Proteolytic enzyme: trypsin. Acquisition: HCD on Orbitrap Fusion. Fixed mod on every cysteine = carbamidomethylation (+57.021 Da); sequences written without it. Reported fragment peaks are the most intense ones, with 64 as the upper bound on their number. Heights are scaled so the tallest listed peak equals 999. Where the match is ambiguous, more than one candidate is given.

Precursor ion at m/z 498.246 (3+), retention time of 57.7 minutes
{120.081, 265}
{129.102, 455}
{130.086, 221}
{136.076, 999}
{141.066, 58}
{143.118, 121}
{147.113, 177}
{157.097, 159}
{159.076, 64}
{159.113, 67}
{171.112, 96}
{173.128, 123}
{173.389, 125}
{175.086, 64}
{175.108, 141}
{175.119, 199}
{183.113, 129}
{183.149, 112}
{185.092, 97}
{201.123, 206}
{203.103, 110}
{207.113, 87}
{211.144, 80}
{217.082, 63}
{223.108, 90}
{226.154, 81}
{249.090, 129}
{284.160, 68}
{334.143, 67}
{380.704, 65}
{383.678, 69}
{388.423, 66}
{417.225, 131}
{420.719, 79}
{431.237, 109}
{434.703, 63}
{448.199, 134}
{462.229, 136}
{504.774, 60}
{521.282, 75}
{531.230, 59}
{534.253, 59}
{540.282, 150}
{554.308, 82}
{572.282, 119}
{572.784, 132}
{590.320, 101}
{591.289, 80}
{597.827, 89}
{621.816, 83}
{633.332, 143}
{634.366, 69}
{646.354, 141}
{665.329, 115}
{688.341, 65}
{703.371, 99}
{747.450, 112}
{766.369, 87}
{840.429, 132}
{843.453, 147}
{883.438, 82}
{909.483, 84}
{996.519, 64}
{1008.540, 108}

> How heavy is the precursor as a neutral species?
1491.716 Da, obtained as 3 × (m/z − 1.00728).

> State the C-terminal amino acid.
That is arginine (R).

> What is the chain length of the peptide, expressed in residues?
It has 13 residues.

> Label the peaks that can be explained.
y1 +R: 175.12
y6: 703.37
y7 +H: 840.43
y7^2: 420.72
y9 +GV: 996.52
y10^2 +M[+15.9949]: 572.28
y11^2 +V: 621.82
y12^2 +S: 665.33
y10-CH4SO^2: 540.28
y12-CH4SO^2: 633.33
a2: 223.11
SVM[+15.9949] internal: 334.14
Y immonium: 136.08
y10^2+i: 572.78

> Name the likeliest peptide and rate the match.
YSVM[+15.9949]GVHIENTAR
Conf.: 99%